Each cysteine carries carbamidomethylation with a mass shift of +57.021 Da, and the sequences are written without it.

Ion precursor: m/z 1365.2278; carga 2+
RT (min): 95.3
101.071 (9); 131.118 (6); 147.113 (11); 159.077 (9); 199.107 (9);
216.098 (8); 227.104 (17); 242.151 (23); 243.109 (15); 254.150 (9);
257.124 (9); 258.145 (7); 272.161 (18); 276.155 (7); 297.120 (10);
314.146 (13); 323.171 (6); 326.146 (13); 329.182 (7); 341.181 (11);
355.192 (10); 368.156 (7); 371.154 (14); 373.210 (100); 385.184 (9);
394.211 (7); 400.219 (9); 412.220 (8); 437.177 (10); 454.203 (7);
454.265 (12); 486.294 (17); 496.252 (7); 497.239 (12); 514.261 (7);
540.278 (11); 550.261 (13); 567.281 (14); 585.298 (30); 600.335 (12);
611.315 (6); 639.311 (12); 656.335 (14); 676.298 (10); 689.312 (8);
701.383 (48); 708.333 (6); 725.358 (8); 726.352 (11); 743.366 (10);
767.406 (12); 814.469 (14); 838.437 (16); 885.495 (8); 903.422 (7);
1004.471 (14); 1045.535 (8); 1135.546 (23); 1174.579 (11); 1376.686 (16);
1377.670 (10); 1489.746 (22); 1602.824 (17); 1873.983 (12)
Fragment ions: 101.071 Q immonium, 147.113 y1, 159.077 b2, 199.107 PE-28 internal, 216.098 TN internal, 227.104 PE internal, 242.151 LQ internal, 243.109 QN internal, 254.150 b3-18, 257.124 NAA internal, 258.145 y2-18, 272.161 b3, 276.155 y2, 314.146 QNA internal, 329.182 ITN internal, 355.192 y3-18, 373.210 y3, 385.184 QNAA internal, 400.219 b4, 486.294 y4, 496.252 b5-18, 497.239 b5-17, 514.261 b5, 567.281 b6-18, 585.298 b6, 600.335 y5, 639.311 b7-17, 656.335 b7, 701.383 y6, 725.358 b8-18, 726.352 b8-17, 743.366 b8, 814.469 y7, 838.437 b9-18, 885.495 y8, 1045.535 y9, 1174.579 y10, 1376.686 y12, 1489.746 y13, 1602.824 y14, 1873.983 y17
First choice: SALQNAASIASLLLTTECAITNLPEK (99%)
Modifications: only the fixed ones; Backbone bonds with an ion: 21 of 25; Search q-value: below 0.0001; Source protein: Chaperonin GroEL (groEL, A0AA87TFM2); Order not shown by the fragments: S1-A2, A10-L12

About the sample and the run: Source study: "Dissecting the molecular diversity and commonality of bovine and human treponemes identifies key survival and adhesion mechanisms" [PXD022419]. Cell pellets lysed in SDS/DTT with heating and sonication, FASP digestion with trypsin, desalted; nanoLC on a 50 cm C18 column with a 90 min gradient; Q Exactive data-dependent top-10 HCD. Experimental condition: material: cell pellet. The protease used was trypsin. The mass spectrometer used for acquisition was Q Exactive.